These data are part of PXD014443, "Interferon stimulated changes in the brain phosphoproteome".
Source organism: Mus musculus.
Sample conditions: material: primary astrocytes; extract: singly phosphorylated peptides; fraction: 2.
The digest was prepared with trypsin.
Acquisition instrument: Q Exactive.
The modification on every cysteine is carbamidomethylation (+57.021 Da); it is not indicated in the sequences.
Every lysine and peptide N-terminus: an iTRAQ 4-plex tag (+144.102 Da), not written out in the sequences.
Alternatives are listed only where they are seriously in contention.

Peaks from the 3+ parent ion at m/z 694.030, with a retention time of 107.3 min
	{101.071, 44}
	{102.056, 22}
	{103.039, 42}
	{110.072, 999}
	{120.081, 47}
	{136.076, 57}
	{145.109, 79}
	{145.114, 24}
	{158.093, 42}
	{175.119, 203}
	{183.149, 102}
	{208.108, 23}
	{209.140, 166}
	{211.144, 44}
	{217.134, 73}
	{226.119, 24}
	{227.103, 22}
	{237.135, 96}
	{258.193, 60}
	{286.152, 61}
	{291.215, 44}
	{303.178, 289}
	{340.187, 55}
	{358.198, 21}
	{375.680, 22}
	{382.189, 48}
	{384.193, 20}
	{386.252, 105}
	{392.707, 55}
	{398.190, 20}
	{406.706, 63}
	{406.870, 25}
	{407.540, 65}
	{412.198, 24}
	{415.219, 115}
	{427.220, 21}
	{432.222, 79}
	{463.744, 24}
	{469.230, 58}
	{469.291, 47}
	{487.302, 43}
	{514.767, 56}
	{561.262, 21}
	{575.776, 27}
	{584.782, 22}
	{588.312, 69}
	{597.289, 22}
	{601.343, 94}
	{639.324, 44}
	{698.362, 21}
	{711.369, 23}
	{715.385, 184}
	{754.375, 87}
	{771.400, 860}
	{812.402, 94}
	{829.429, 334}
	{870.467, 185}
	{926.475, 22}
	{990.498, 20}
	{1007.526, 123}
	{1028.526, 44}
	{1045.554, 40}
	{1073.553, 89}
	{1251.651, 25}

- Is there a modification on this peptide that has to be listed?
  No.

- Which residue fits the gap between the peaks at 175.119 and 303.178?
  The peaks are 128.059 apart, matching glutamine (Q) with residue mass 128.059.

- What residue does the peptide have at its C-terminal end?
  Residue: arginine (R).

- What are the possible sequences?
  IQTNNNPFHVPIEEQR
Conf.: 99%

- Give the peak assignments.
  m/z 110.072: Imm-H
m/z 771.400: y(6)
m/z 829.429: b(6)
m/z 303.178: y(2)
m/z 175.119: y(1)
m/z 870.467: y(7)
m/z 715.385: b(5)
m/z 209.140: int HV-28
m/z 1007.526: y(8)
m/z 386.252: b(2)
m/z 183.149: int PI-28
m/z 237.135: int HV
m/z 812.402: b(6)-17
m/z 601.343: b(4)
m/z 1073.553: b(8)
m/z 754.375: y(6)-17
m/z 145.109: intact tag
m/z 432.222: y(3)
m/z 286.152: y(2)-17
m/z 258.193: b(1)
m/z 469.230: int PIEE
m/z 340.187: int PIE
m/z 382.189: int PFH
m/z 469.291: b(3)-18
m/z 120.081: Imm-F
m/z 211.144: int PI
m/z 101.071: Imm-Q
m/z 487.302: b(3)
m/z 158.093: y(1)-17
m/z 1045.554: a(8)
m/z 1251.651: y(10)
m/z 597.289: b(9)-17(2+)
m/z 926.475: b(7)
m/z 102.056: Imm-E
m/z 427.220: y(7)-17(2+)
m/z 698.362: b(5)-17
m/z 561.262: y(4)
m/z 990.498: y(8)-17

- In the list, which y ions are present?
  y1, y2, y3, y4, y6, y7, y8 and y10.

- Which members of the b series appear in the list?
  b1, b2, b3, b4, b5, b6, b7 and b8.

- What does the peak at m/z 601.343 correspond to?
  That peak, m/z 601.343, is b(4): the first 4 residues (IQTN), charge 1+.